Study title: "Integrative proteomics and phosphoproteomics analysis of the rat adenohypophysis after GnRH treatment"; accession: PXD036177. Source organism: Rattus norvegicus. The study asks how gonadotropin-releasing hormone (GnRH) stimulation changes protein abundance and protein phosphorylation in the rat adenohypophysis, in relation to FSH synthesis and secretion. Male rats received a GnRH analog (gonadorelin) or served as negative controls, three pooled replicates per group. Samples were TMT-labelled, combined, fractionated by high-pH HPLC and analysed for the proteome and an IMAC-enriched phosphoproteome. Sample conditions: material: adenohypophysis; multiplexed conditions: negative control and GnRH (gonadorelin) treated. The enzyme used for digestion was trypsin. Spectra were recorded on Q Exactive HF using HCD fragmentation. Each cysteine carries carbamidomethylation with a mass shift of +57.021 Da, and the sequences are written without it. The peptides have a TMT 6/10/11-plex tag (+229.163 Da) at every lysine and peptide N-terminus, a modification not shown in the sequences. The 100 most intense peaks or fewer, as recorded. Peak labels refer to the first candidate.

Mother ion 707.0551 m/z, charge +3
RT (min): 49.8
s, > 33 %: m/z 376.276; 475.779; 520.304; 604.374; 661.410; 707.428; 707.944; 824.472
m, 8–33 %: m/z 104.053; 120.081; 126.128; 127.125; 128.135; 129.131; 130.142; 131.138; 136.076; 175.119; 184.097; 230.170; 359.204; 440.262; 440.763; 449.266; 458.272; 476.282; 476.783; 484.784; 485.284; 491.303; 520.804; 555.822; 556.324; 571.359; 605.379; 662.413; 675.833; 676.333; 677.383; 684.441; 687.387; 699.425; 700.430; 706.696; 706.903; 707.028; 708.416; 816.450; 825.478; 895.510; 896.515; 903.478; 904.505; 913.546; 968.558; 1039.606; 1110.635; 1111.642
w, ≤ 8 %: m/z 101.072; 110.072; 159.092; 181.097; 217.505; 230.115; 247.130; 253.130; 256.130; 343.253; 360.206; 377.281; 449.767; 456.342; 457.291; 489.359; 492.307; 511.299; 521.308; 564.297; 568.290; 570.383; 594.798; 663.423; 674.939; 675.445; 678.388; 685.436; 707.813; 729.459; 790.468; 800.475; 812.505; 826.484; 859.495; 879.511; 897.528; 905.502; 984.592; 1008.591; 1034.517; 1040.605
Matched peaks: 230.170 [whole tag] | 359.204 [y3] | 130.142 [reporter ion] | 127.125 [reporter ion] | 131.138 [reporter ion] | 129.131 [reporter ion] | 440.262 [y4-H2O] | 126.128 [reporter ion] | 128.135 [reporter ion] | 458.272 [y4] | 120.081 [Imm-F] | 571.359 [y5] | 175.119 [y1] | 903.478 [b6] | 684.441 [y6] | 104.053 [Imm-M] | 816.450 [b5] | 913.546 [y8] | 1034.517 [b7] | 457.291 [b2] | 812.505 [y7] | 101.072 [Imm-Q] | 984.592 [y9] | 360.206 [y3 isotope]
Possible peptides:
1) NLFPDSMTATQLLVPSR, probability 0.99
PTMs: only the fixed ones
Calculated monoisotopic mass: 2118.1346 Da
Error: +4.2 ppm
Intensity explained: 22%
Cleavages seen: 12 of 16
Source protein: RNA-binding protein 39 (Rbm39, Q5BJP4)
Residues: 507-523
Taxon: Rattus norvegicus
Observed mass: 2118.143 Da
Peptide ends: one end was not made by the enzyme